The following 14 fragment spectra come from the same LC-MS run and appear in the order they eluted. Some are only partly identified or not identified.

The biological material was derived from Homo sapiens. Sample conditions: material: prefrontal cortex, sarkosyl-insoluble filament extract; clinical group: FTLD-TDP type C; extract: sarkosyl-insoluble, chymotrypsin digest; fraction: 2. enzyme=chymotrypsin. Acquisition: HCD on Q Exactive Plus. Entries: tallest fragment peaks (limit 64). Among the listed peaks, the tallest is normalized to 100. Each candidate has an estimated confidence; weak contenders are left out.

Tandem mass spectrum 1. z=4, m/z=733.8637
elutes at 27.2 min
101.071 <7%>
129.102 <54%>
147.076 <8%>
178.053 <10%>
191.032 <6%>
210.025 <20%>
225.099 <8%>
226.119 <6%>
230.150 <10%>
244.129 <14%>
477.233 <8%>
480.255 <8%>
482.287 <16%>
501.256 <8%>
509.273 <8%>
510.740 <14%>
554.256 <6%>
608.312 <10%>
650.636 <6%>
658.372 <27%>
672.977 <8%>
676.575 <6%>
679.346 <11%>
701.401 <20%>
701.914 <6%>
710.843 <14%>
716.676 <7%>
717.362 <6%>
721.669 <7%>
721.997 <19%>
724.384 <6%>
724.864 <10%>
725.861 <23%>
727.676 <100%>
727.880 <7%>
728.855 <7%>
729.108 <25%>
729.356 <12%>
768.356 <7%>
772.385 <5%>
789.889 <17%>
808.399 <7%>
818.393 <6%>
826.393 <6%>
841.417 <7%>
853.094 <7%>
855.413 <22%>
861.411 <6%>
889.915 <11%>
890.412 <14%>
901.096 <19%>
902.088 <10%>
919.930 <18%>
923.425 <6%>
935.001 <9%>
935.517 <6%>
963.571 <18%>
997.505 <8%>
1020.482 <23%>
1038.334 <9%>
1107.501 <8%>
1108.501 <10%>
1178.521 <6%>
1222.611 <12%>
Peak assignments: y4 (480.255), y5 +Q (608.312), y6 +A (679.346), y7 +E (808.399), y8 +D (923.425), y9 +P (1020.482), y9^2 (510.740), y10 +S (1107.501), y10^2 (554.256), y11 +A (1178.521), y14^2 +GGK (710.843), y15^2 +N[Deamidated] (768.356), y17^2 +SV (861.411), y18^2 +G (889.915), y22^3 (716.676), y25^3 +SLE (826.393), y27^3 +SH (901.096), b2 +TK (230.150), b26^3 (841.417), parent-18^4 (728.855), parent-17^4 (729.108), int GSV-18 (226.119), int GSV (244.129), immonium Q (101.071), parent-17^4 13C (729.356), y18^2 13C (890.412), y10 13C (1108.501)
Best candidate: TKSHSLEGPSKGSVN[Deamidated]GGKASPDEAQAARY via the M+2 peak (0.90)
Modifications: deamidation on N15 | Intensity explained: 34% | Protein's organism: Homo sapiens

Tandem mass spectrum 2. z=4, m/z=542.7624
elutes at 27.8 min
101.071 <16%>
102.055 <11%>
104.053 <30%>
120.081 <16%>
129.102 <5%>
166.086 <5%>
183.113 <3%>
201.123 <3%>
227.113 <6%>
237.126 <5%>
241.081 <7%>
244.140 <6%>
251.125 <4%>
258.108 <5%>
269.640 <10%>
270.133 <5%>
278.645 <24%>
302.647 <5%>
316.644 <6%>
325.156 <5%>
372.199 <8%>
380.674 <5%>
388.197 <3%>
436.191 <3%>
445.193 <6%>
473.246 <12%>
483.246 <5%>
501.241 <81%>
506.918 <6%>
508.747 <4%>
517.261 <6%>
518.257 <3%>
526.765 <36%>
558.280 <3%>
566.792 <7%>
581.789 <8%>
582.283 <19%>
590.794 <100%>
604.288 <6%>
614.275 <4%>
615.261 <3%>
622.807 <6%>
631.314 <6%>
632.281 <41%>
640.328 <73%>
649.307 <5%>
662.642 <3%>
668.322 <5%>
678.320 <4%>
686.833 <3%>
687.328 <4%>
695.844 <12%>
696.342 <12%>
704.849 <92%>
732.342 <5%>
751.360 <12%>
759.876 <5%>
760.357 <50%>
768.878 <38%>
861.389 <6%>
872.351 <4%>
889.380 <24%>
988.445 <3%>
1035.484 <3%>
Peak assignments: y1 +F (166.086), y9^2 (483.246), y10^2 +S (526.765), y11^2 +Q (590.794), y12^2 +V (640.328), y13^2 +E (704.849), y14^2 +Q (768.878), b2 +SR (244.140), b3 +Q (372.199), b4 +E (501.241), b4^2 (251.125), b5 +M (632.281), b5^2 (316.644), b6^2 +Q (380.674), b7 +E (889.380), b7^2 (445.193), b8 +V (988.445), b18^3 (668.322), y10-17 (1035.484), y10-17^2 (518.257), y11-18^2 (581.789), y11-17^2 (582.283), y13-18^2 (695.844), y13-17^2 (696.342), y14-18^2 (759.876), y14-17^2 (760.357), b2-17 (227.113), b5-18 (614.275), b5-17 (615.261), b7-17 (872.351), b7-18^2 (436.191), a4 (473.246), a5 (604.288), a7 (861.389), int QE (258.108), immonium Q (101.071), immonium E (102.055), immonium M (104.053), immonium F (120.081)
Best candidate: SRQEMQEVQSSRSGR[Dimethyl]GGNF (0.40) or SRQEMQEVQSSR[Dimethyl]SGRGGNF (0.40)
Localization is not certain.
Protein's organism: Homo sapiens

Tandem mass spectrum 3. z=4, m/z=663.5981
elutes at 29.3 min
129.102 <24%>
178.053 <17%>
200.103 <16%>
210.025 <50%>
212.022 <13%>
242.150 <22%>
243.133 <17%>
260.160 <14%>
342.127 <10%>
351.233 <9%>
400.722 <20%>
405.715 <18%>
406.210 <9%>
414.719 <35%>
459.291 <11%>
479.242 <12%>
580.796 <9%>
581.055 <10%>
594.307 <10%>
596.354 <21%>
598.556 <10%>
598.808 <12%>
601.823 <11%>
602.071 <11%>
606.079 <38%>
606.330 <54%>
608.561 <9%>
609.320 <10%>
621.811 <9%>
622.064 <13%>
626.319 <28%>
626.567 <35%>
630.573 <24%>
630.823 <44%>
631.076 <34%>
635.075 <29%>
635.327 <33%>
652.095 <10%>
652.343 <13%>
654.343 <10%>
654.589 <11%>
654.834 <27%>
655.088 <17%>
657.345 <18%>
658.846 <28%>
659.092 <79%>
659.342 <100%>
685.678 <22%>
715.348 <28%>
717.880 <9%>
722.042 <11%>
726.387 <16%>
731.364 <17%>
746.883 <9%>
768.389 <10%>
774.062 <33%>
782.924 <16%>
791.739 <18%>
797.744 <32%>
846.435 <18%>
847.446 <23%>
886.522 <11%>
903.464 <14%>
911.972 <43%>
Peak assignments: y2 +QL (260.160), y4 +KA (459.291), y5 +H (596.354), y12^2 (726.387), y13^2 +L (782.924), y14^2 +E (847.446), y15^2 +E (911.972), y20^4 (606.079), b6 (715.348), b7^2 +I (414.719), b8^2 +E (479.242), b17^3 (685.678), b18^3 +H (731.364), b19^3 +K (774.062), b20^3 +A (797.744), y2-18 (242.150), y2-17 (243.133), y12-17^2 (717.880), y15-17^2 (903.464), b7-18^2 (405.715), b7-17^2 (406.210), parent-18^4 (658.846), parent-17^4 (659.092), y20^4 13C (606.330), parent-17^4 13C (659.342)
Best candidate: NDSRNKIEELQQRKEADHKAQL via the M+1 peak (0.90)
Modifications: none | Intensity explained: 51% | Protein's organism: Homo sapiens

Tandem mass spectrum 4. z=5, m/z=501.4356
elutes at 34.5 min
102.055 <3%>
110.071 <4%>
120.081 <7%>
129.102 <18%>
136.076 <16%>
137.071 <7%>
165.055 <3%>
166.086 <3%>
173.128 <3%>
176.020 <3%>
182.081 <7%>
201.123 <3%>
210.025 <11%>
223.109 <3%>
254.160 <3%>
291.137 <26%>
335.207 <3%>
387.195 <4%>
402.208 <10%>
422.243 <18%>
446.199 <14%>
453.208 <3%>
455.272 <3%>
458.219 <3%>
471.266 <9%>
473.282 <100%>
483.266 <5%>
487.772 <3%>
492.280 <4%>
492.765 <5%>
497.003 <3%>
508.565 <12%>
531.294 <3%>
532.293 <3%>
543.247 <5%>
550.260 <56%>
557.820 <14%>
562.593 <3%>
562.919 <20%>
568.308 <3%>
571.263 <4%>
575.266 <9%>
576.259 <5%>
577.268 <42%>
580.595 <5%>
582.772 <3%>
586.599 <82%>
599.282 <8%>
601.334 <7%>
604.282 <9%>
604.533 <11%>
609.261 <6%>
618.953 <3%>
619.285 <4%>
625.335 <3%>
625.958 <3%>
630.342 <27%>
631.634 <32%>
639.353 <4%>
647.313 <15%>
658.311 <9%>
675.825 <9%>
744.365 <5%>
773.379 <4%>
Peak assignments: y1 +Y (182.081), y3 +RD (453.208), y4 +P (550.260), y5 +P (647.313), y6 +P (744.365), y11^2 (675.825), y15^3 (599.282), y16^3 +P (631.634), b4 (446.199), b5 +Y (609.261), b10^2 (576.259), b13^3 +TRD (508.565), b14^3 +Y (562.919), b15^3 +A (586.599), b16^3 +P (618.953), int PSSRD (543.247), immonium Y (136.076), b16^3 13C (619.285)
Best candidate: SSRDYPSSRDTRDYAPPPRDY via the M+2 peak (0.99)
Modifications: none | Intensity explained: 41%

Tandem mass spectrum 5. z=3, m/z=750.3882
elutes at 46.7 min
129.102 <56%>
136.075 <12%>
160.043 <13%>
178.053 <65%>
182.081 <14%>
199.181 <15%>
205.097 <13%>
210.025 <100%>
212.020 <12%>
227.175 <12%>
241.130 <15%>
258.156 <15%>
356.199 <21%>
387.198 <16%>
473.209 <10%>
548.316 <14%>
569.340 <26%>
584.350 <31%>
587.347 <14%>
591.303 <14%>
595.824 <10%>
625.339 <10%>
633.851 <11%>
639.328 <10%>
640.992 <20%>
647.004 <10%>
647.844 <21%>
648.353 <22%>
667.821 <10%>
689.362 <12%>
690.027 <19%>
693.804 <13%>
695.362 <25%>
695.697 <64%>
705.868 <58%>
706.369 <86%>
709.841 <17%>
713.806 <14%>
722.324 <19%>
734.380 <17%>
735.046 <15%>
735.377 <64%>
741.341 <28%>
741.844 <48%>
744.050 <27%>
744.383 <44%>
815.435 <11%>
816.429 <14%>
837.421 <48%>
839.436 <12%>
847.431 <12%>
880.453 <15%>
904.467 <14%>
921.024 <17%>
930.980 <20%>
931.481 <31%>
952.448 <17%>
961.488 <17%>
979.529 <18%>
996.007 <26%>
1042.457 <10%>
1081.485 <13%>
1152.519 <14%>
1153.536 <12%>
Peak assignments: y1 +Y (182.081), y7 (837.421), y8 +D (952.448), y9 +E (1081.485), y10 +A (1152.519), y17^2 (930.980), b2 +TR (258.156), b3 +E (387.198), b6^2 +PAR (356.199), b10^2 (548.316), b12^2 +AE (648.353), b13^2 +D (705.868), b14^2 +G (734.380), b2-17 (241.130), b9-17 (979.529), b16-17^2 (847.431), parent-17^3 (744.050), immonium Y (136.075), b13^2 13C (706.369), parent-17^3 13C (744.383), y17^2 13C (931.481)
Best candidate: TREPARSVVVAEDGSRLNQY via the M+2 peak (0.90)
Modifications: none | Intensity explained: 36% | Protein's organism: Homo sapiens

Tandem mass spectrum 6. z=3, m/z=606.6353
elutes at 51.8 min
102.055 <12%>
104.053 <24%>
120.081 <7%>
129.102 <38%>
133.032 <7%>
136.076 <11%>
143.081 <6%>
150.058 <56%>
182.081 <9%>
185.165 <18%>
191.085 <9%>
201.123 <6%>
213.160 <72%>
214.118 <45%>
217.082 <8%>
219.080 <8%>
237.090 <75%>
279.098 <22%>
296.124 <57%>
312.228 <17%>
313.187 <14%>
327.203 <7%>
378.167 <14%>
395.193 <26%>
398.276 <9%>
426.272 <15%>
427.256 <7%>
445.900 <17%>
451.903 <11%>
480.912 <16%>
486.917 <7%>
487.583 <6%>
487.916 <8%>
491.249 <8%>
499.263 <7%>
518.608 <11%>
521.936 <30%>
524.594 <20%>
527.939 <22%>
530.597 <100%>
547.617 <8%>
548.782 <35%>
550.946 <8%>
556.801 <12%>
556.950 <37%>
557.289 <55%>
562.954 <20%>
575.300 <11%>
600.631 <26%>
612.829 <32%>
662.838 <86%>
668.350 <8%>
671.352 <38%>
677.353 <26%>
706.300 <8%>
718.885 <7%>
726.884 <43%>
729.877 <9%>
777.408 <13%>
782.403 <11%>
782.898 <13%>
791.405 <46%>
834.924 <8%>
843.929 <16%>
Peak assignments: y1 +M (150.058), y2 +S (237.090), y12^3 (487.583), y13^3 +E (530.597), b9^2 (556.801), b11^2 +PD (662.838), b12^2 +K (726.884), b13^2 +E (791.405), b14^2 +S (834.924), y2-18 (219.080), y5-18^2 (296.124), b13-18^2 (782.403), b13-17^2 (782.898), a2 (201.123), parent-18^3 (600.631), immonium E (102.055), immonium M (104.053), y12^3 13C (487.916)
Best candidate: LDERTPRLMPDKESM (0.90)
Modifications: none | Mass error: +1.6 ppm | Intensity explained: 42% | Protein's organism: Homo sapiens

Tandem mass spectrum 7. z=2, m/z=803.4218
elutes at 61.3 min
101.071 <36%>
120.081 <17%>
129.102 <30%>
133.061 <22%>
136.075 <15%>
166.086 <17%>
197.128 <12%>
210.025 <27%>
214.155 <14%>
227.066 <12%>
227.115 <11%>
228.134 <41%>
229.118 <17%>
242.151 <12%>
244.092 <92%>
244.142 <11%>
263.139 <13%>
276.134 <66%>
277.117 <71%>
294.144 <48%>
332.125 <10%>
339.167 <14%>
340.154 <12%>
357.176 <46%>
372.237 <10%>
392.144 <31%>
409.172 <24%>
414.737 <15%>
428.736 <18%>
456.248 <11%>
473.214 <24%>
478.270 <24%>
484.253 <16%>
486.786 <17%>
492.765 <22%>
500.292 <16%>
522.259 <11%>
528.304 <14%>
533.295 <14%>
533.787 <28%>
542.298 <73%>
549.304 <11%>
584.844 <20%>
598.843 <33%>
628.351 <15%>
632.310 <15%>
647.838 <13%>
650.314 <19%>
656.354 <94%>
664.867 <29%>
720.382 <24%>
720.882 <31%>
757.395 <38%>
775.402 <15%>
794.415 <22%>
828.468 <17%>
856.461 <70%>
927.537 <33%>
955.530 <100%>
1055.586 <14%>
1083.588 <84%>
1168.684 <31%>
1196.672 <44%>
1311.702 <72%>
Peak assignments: y1 +F (166.086), y2 +Q (294.144), y3 +D (409.172), y4 +I (522.259), y5 +Q (650.314), b2 +SR (244.142), b3 +K (372.237), b4 +Q (500.292), b5 +Q (628.351), b6 +E (757.395), b7 +V (856.461), b7^2 (428.736), b8 +V (955.530), b8^2 (478.270), b9 +Q (1083.588), b9^2 (542.298), b10 +I (1196.672), b10^2 (598.843), b11 +D (1311.702), b11^2 (656.354), b12^2 +Q (720.382), y2-18 (276.134), y2-17 (277.117), y3-17 (392.144), b2-17 (227.115), b9-18^2 (533.295), b9-17^2 (533.787), b11-17^2 (647.838), a7 (828.468), a8 (927.537), a10 (1168.684), parent-17^2 (794.415), int QI-28 (214.155), int VQ (228.134), int EV (229.118), int QI (242.151), int DQ (244.092), int QEV-18 (339.167), int QEV (357.176), int QEVV (456.248), immonium Q (101.071), immonium F (120.081), b12^2 13C (720.882)
Best candidate: SRKQQEVVQIDQF via the M+1 peak (0.99)
Modifications: none | Intensity explained: 81% | Protein's organism: Homo sapiens

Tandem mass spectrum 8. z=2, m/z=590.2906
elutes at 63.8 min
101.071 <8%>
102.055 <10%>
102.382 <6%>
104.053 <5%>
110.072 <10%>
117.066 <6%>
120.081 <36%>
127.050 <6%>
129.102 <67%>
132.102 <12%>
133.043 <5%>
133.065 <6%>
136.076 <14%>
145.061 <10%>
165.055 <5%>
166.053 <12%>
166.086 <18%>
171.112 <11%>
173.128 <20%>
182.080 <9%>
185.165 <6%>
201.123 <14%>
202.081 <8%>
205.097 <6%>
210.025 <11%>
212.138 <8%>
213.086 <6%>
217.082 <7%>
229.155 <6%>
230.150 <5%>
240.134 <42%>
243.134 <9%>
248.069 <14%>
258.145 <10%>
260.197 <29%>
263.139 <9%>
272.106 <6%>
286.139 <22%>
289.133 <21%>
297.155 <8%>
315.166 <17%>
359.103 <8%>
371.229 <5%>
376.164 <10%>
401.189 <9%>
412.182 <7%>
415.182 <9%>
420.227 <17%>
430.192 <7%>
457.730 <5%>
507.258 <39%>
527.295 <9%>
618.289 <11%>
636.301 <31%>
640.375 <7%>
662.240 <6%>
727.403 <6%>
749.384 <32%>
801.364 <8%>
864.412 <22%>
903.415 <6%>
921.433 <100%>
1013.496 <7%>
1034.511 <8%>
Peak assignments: y1 +L (132.102), y2 +K (260.197), y3 +C[Carbamidomethyl] (420.227), y4 +S (507.258), y5 +E (636.301), y6 +I (749.384), y7 +D (864.412), y8 +G (921.433), y9 +I (1034.511), b2 +GS (145.061), b3 +I (258.145), b4 +G (315.166), b5 +D (430.192), y5-18 (618.289), y8-18 (903.415), b2-18 (127.050), b3-18 (240.134), b4-18 (297.155), b5-18 (412.182), a2 (117.066), a3 (230.150), int IG (171.112), int SI-28 (173.128), int SI (201.123), int ES (217.082), int IE (243.134), int SC[Carbamidomethyl] (248.069), int IGD (286.139), int C[Carbamidomethyl]K (289.133), int SC[Carbamidomethyl]K (376.164), int GDIE (415.182), immonium E (102.055), immonium C(cam) (133.043)
Best candidate: GSIGDIESC[Carbamidomethyl]KL via the M+1 peak (0.99)
Modifications: carbamidomethylation on C9 | Intensity explained: 63% | Protein's organism: Homo sapiens

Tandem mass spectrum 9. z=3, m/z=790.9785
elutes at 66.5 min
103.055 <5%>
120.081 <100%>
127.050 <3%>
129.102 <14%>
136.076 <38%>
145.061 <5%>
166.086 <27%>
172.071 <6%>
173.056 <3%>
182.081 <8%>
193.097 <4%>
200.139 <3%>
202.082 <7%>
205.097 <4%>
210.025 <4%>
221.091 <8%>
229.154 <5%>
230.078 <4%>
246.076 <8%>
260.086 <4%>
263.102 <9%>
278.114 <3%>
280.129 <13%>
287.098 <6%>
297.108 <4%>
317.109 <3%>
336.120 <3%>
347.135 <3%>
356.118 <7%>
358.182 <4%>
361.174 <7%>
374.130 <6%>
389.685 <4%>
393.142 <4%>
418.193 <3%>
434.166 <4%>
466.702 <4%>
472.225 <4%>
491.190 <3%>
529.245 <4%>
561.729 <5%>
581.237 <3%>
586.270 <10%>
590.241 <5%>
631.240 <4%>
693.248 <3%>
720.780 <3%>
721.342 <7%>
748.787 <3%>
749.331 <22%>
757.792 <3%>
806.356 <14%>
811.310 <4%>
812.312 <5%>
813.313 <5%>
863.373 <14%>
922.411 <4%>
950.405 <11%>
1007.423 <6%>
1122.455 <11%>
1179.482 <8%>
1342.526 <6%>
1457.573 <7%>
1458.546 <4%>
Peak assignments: y1 +F (166.086), y2 +N (280.129), b3 +GGS (202.082), b4 +R (358.182), b6 +GG (472.225), b7 +G (529.245), b8 +G (586.270), b9 +Y (749.331), b10 +G (806.356), b11 +G (863.373), b12 +S (950.405), b13 +G (1007.423), b14 +D (1122.455), b14^2 (561.729), b15 +G (1179.482), b15^2 (590.241), b16 +Y (1342.526), b17 +N[Deamidated] (1457.573), b18^2 +G (757.792), y2-17 (263.102), y7-17 (693.248), b12-18^2 (466.702), b15-18^2 (581.237), b17-17^2 (720.780), b18-18^2 (748.787), a12 (922.411), int GS-18 (127.050), int GS (145.061), int GN (172.071), int GD (173.056), int GY-28 (193.097), int GF (205.097), int GY (221.091), int ND (230.078), int SGD (260.086), int GGY (278.114), int GND (287.098), int GSGD (317.109), int DGY (336.120), int NDGS (374.130), int GDGY (393.142), int FGND (434.166), immonium F (120.081), immonium Y (136.076)
Best candidate: GGSRGGGGYGGSGDGYN[Deamidated]GFGNDGSNF (0.95)
Modifications: deamidation on N17 | Mass error: -1.4 ppm | Intensity explained: 80% | Protein's organism: Homo sapiens

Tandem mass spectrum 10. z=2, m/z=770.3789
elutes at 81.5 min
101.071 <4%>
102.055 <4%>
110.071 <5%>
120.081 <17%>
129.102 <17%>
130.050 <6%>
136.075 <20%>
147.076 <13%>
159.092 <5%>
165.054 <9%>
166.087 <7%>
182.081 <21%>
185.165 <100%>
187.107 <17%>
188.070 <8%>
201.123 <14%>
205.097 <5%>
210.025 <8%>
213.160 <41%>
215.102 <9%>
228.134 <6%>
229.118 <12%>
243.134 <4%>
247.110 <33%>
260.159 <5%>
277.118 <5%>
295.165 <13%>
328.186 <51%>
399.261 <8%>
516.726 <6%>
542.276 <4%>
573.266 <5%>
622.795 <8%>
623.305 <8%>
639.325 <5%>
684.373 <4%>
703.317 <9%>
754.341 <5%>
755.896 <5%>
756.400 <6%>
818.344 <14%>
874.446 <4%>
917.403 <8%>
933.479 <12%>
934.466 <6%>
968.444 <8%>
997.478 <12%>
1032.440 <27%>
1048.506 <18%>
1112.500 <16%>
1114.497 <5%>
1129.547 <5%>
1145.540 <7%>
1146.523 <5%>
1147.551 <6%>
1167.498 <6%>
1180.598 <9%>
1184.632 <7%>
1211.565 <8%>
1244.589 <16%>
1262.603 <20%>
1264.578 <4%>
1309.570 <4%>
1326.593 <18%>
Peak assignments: y1 +Y (182.081), y2 +L (295.165), y8 (997.478), y9 +D (1112.500), y10 +V (1211.565), y11 +D (1326.593), b2 +LV (213.160), b3 +D (328.186), b5 +VD (542.276), b10 (1129.547), b11 +D (1244.589), b11^2 (622.795), y8-64 (933.479), y9-64 (1048.506), y11-64 (1262.603), y11-17 (1309.570), b11-64 (1180.598), a2 (185.165), int VD-28 (187.107), int LD-28 (201.123), int VD (215.102), int LD (229.118), immonium Y (136.075)
Best candidate: LVDVDGNRM[Oxidation]LDLY via the M+1 peak (0.99)
Modifications: oxidation on M9 | Intensity explained: 58% | Protein's organism: Homo sapiens

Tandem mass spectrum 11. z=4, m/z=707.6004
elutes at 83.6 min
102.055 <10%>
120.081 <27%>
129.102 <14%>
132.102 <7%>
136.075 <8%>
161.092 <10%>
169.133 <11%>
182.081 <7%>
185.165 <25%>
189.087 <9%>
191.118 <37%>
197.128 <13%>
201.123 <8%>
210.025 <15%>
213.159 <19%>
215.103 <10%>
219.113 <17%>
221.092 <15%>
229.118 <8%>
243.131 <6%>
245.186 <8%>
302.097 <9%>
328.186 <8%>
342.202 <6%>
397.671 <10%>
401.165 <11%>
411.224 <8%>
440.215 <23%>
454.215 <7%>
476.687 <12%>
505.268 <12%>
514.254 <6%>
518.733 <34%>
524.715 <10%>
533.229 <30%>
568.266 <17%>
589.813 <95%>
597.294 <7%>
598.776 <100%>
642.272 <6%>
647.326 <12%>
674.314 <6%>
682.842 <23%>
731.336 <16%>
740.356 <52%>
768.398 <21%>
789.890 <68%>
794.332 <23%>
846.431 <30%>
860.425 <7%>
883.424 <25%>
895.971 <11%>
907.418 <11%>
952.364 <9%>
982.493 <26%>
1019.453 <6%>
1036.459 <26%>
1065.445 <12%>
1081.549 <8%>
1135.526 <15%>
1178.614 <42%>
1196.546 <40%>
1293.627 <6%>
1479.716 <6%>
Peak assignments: y1 +Y (182.081), y6 (768.398), y7 +D (883.424), y8 +V (982.493), y10 +PV (1178.614), y10^2 (589.813), y11^2 +D (647.326), y12^2 +A (682.842), y13 +D (1479.716), y13^2 (740.356), y14^2 +V (789.890), y15^2 +L (846.431), y16^2 +V (895.971), b2 +TS (189.087), b7 (794.332), b7^2 (397.671), b8 +I (907.418), b8^2 (454.215), b9 +E (1036.459), b9^2 (518.733), b10 +V (1135.526), b10^2 (568.266), a2 (161.092), int PV-28 (169.133), int VL-28 (185.165), int PV (197.128), int EV-28 (201.123), int VL (213.159), int VD (215.103), int EV (229.118), int EI (243.131), int DAD (302.097), int LVD (328.186), int IEV (342.202), int VDAD (401.165), int DPVV (411.224), immonium E (102.055), immonium Y (136.075)
Best candidate: TSNKSM[Oxidation]EIEVLVDADPVVDSSQKRY via the M+1 peak (0.99)
Modifications: oxidation on M6 | Intensity explained: 62% | Protein's organism: Homo sapiens

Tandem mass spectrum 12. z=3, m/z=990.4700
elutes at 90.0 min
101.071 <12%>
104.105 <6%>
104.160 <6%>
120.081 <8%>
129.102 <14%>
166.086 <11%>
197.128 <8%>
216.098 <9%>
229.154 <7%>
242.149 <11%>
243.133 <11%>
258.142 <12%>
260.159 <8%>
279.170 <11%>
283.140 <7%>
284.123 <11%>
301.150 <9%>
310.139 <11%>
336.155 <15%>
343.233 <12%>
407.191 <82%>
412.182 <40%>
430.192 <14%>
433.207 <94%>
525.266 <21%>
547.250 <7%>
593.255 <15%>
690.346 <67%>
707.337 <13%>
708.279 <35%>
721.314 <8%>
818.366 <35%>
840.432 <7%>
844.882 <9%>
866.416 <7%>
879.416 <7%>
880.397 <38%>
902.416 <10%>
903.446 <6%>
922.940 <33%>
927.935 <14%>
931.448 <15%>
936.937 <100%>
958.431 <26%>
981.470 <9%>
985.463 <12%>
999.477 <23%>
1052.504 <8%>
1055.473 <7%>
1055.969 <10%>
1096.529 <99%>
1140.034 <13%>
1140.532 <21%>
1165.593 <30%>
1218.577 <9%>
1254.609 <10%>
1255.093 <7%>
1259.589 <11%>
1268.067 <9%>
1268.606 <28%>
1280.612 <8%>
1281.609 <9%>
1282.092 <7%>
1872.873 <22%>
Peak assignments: y1 +F (166.086), y2 +I (279.170), y6 (690.346), y8 +PD (902.416), y9 +P (999.477), y10 +P (1096.529), b3 +DGK (301.150), b4 +E (430.192), b5 +Y (593.255), b6 +D (708.279), b15^2 (844.882), b16^2 +A (880.397), b17 +I (1872.873), b17^2 (936.937), b18^2 +P (985.463), b21^2 +PPD (1140.034), y9-18 (981.470), b3-18 (283.140), b3-17 (284.123), b4-18 (412.182), b17-18^2 (927.935), int PV (197.128), int QI (242.149), int KE (258.142), int PPD (310.139), int PPPD (407.191), int PGEQI (525.266), immonium Q (101.071), immonium F (120.081), b21^2 13C (1140.532)
Best candidate: DGKEYDPVEARQGQDAIPPPDPGEQIF via the M+1 peak (0.99)
Modifications: none | Intensity explained: 60% | Protein's organism: Homo sapiens

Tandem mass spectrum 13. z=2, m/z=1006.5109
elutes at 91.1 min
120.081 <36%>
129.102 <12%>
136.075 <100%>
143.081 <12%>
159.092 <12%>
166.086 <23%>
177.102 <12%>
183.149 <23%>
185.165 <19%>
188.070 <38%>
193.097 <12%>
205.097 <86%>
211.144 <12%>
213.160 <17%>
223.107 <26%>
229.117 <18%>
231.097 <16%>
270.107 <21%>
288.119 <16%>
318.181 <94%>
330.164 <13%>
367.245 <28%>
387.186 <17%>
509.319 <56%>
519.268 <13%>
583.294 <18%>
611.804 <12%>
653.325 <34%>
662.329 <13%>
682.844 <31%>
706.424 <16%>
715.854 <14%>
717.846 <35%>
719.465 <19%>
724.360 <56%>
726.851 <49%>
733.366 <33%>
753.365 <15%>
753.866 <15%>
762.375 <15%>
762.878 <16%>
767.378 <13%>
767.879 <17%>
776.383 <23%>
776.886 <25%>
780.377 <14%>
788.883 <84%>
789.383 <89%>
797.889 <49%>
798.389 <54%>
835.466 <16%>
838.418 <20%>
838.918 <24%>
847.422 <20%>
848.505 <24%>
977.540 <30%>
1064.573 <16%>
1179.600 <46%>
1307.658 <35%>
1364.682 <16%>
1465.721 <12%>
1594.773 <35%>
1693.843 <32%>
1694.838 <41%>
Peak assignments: y1 +W (205.097), y2 +I (318.181), b2 +AA (143.081), b5 +PIR (509.319), b8 +PIE (848.505), b9 +E (977.540), b10 +S (1064.573), b11 +D (1179.600), b12 +Q (1307.658), b13 +G (1364.682), b13^2 (682.844), b14 +T (1465.721), b14^2 (733.366), b15 +E (1594.773), b15^2 (797.889), b16 +V (1693.843), b16^2 (847.422), b14-18^2 (724.360), b15-18^2 (788.883), b15-17^2 (789.383), b16-18^2 (838.418), int PI-28 (183.149), int VI-28 (185.165), int PI (211.144), int VI (213.160), int EV (229.117), int TE (231.097), int GTE-18 (270.107), int GTE (288.119), int TEV (330.164), int PIR (367.245), int GTEV (387.186), int PIRPIE (706.424), immonium W (159.092), b15^2 13C (798.389), b16-18^2 13C (838.918), b16 13C (1694.838)
Best candidate: AAPIRPIEESDQGTEVIW via the M+1 peak (0.99)
Modifications: none | Intensity explained: 66% | Protein's organism: Homo sapiens

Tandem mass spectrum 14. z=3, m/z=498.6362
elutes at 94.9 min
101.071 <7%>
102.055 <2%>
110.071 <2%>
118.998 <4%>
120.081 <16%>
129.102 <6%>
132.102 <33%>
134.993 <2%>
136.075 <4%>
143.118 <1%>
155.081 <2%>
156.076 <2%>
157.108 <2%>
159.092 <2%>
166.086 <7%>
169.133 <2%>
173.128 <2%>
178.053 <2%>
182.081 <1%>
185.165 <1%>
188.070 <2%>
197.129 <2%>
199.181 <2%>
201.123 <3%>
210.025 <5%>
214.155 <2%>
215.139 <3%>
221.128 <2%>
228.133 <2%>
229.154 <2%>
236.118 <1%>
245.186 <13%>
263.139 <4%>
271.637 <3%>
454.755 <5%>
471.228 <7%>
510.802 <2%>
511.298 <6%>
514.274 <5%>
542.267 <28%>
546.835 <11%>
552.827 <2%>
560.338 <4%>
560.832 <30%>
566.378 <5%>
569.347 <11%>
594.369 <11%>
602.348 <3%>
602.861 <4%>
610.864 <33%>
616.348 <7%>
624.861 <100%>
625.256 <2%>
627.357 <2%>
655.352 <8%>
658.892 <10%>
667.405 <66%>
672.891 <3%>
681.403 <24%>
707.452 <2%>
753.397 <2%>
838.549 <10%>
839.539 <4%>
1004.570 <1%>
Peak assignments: y1 +L (132.102), y2 +L (245.186), y7 (838.549), b4 (471.228), b4^2 (236.118), b5 +A (542.267), b5^2 (271.637), b6 +I (655.352), b8^2 +PR (454.755), b9^2 +L (511.298), b10^2 +V (560.832), b11^2 +Q (624.861), b12^2 +L (681.403), b9-17 (1004.570), b11-17^2 (616.348), b12-17^2 (672.891), a5 (514.274), a6 (627.357), int VQ (228.133), int PRLVQ (594.369), int PRLVQL (707.452), immonium Q (101.071), immonium E (102.055)
Best candidate: REQGAIPRLVQLL via the M+1 peak (0.99)
Modifications: none | Intensity explained: 56% | Protein's organism: Homo sapiens